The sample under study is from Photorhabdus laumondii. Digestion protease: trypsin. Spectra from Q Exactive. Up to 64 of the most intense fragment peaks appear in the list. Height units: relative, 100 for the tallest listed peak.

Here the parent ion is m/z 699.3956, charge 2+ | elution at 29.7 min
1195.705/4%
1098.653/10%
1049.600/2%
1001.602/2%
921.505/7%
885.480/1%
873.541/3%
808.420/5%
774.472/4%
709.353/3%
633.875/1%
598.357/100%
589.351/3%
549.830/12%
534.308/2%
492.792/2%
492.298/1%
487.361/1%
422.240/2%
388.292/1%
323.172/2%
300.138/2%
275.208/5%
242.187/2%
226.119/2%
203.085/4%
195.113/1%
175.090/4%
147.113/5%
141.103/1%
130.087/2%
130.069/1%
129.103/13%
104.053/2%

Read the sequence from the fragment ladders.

The neutral mass is 1396.777 Da for the 2+ precursor at m/z 699.3956.

The y series goes from the C-terminus, and its starting value is water plus a proton (19.018):
y1 147.113: +128.095 = K
y2 275.208: +128.095 = K
y3 388.292: +113.084 = L/I
y4 487.361: +99.069 = V
y(n) 774.472: +287.111 = maybe T + W; order not shown
y(n) 873.541: +99.069 = V
y(n) 1001.602: +128.061 = Q
y(n) 1098.653: +97.051 = P
y(n) 1195.705: +97.052 = P
Between the last y ion and the whole peptide (MH+): 202.08 = maybe A + M, or D + S, or T + T; order not shown

b ions in order from the N-terminus, measured from a proton (1.007):
b2 203.085: +202.078 = maybe A + M, or D + S, or T + T; order not shown
b3 300.138: +97.053 = P

Combined: <gap 202.078>PPQV<gap 287.111>VLKK. These steps give only the mass of each gap. L stands for leucine or isoleucine, which have the same mass.

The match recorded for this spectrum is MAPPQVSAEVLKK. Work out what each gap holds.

202.078 = MA (calculated 202.078)
287.111 = SAE (calculated 287.112)
Total: 1396.775 Da calculated, 1396.777 Da from the precursor.

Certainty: 0.99
Explained peaks:
y11²⁺	598.36
y1-H2O	129.10
y10²⁺	549.83
y10	1098.65
y1	147.11
y2	275.21
b2	203.09
y11	1195.71
a2	175.09
y7	774.47
y8	873.54
y11-H2O²⁺	589.35
PPQ internal	323.17
PPQV internal	422.24
y9	1001.60
PQ internal	226.12
imm. M	104.05
y1-NH3	130.09
b3	300.14
LK internal	242.19
y9-NH3²⁺	492.79
y9-H2O²⁺	492.30
y4	487.36
y12²⁺	633.88
PP internal	195.11
y3	388.29